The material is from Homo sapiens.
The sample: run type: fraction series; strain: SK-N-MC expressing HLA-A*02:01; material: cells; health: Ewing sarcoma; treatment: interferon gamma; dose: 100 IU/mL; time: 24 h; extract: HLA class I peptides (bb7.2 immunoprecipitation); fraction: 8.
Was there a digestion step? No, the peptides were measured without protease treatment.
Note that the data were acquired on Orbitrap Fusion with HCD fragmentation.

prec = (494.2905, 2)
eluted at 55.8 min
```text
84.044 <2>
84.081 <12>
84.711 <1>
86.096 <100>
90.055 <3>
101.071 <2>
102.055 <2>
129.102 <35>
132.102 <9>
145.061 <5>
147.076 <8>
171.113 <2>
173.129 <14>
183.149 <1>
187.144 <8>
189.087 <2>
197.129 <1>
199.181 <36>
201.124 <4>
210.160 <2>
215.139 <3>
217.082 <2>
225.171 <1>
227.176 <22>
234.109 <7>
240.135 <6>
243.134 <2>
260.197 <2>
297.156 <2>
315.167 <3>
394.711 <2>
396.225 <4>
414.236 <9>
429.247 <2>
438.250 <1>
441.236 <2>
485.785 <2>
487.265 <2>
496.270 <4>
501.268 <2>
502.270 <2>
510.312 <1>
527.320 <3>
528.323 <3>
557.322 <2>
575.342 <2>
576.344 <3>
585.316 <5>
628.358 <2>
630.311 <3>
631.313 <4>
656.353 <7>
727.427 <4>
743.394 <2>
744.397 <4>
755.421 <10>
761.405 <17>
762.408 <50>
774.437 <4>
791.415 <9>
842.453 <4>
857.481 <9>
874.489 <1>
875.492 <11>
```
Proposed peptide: ILGEKVSEI (prob. 0.99)
Formula: C44H78N10O15 | Monoisotopic mass: 986.5648 Da | Backbone bonds with an ion: 4 of 8 | Protein match: Bromodomain adjacent to zinc finger domain protein 2A (BAZ2A, Q9UIF9) | Neutral mass: 986.566 Da | Residues whose order the peaks leave open: G3-E4, K5-E8
Fragment assignments: 84.04 = immonium E-H2O; 84.08 = immonium K-NH3; 86.10 = immonium L/I; 102.06 = immonium E; 132.10 = y1; 171.11 = internal-LG; 189.09 = internal-SE-CO; 199.18 = a2; 217.08 = internal-SE; 227.18 = b2; 243.13 = y2-H2O; 297.16 = internal-GEK-H2O; 315.17 = internal-GEK; 414.24 = internal-GEKV; 575.34 = y5; 743.39 = y7-H2O; 761.41 = y7; 874.49 = y8
Probably co-isolated: RLWEAVSGA, 2+, precursor 494.77. Ions: 90.06 = y1; 147.08 = y2; 234.11 = y3; 585.32 = b4; 656.35 = b5; 755.42 = b6; 842.45 = b7